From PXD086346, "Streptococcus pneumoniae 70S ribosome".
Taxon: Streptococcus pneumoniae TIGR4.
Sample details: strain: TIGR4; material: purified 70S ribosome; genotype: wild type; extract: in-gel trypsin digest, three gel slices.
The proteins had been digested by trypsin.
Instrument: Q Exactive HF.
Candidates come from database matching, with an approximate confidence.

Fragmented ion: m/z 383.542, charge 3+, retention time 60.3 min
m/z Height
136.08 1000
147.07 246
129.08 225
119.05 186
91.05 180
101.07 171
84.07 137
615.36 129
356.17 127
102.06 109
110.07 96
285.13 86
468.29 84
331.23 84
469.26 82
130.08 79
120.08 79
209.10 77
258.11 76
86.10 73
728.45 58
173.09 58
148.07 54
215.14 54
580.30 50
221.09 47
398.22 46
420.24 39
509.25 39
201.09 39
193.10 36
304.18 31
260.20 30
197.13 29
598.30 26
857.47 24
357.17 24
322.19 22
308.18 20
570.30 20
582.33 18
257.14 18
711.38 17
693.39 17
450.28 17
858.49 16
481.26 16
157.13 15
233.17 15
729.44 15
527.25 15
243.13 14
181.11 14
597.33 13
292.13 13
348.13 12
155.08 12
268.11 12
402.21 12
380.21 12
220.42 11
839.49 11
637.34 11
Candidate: YGAEIFHALK
Match confidence: confident, 99%
Theoretical neutral mass: 1147.6026 Da; Share of listed intensity explained: 59%; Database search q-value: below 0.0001; Organism: Streptococcus pneumoniae; Neutral mass: 1147.604 Da; Residues whose order the peaks leave open: Y1-G2, L9-K10
Assignments: 86.10 is L/I immonium | 102.06 is E immonium | 110.07 is H immonium | 120.08 is F immonium | 130.08 is y1-NH3 | 136.08 is Y immonium | 173.09 is AE-CO internal | 181.11 is HA-CO internal | 193.10 is a2 | 201.09 is AE internal | 209.10 is HA internal | 215.14 is EI-CO internal | 221.09 is b2 | 243.13 is EI internal | 257.14 is FH-CO internal | 258.11 is GAE internal | 260.20 is y2 | 285.13 is FH internal | 292.13 is b3 | 308.18 is y5++ | 331.23 is y3 | 356.17 is FHA internal | 398.22 is IFH internal | 420.24 is y7-H2O++ | 450.28 is y4-H2O | 468.29 is y4 | 615.36 is y5 | 728.45 is y6 | 839.49 is y7-H2O